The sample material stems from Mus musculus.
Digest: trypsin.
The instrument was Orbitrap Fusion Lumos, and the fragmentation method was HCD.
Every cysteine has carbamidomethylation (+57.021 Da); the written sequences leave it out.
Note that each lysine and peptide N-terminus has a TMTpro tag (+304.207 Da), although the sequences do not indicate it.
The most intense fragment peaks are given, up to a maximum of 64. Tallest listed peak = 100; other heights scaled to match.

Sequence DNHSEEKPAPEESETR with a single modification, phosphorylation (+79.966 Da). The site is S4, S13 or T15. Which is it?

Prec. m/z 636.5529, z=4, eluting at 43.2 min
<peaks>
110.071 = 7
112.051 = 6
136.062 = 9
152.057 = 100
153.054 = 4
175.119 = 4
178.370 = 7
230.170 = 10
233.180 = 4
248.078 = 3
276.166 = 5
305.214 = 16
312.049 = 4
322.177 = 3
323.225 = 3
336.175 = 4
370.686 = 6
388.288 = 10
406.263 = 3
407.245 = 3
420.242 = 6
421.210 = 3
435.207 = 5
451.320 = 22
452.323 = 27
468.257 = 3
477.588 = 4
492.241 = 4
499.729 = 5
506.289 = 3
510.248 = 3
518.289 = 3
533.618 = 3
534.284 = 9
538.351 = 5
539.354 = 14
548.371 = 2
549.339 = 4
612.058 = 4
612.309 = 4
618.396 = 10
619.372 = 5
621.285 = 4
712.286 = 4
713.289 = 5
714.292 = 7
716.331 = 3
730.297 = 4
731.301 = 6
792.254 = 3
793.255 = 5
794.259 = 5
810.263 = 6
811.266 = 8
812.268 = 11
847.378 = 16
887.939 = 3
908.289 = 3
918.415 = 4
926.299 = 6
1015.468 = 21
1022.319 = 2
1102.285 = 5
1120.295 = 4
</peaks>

Site: S4. Peptide: DNHS(ph)EEKPAPEESETR. The ions y5 at 621.285, y7 at 847.378 and y9 at 1015.468 fit S4 and not S13. Agreement with y2 at 276.166, y7 at 847.378 and y9 at 1015.468 is found for S4 but not for T15.

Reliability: 99%
Assignments:
175.119	y1
276.166	y2
492.241	y4
621.285	y5
847.378	y7
918.415	y8
1015.468	y9
420.242	b1
534.284	b2
336.175	b3 2+
510.248	b7 3+
887.939	y13-H3PO4 2+
370.686	b4-H3PO4 2+
435.207	b5-H3PO4 2+
499.729	b6-H3PO4 2+
506.289	a2
612.058	precursor-H3PO4 4+
110.071	imm. H
305.214	tag ion
612.309	precursor-H3PO4 4+ 13C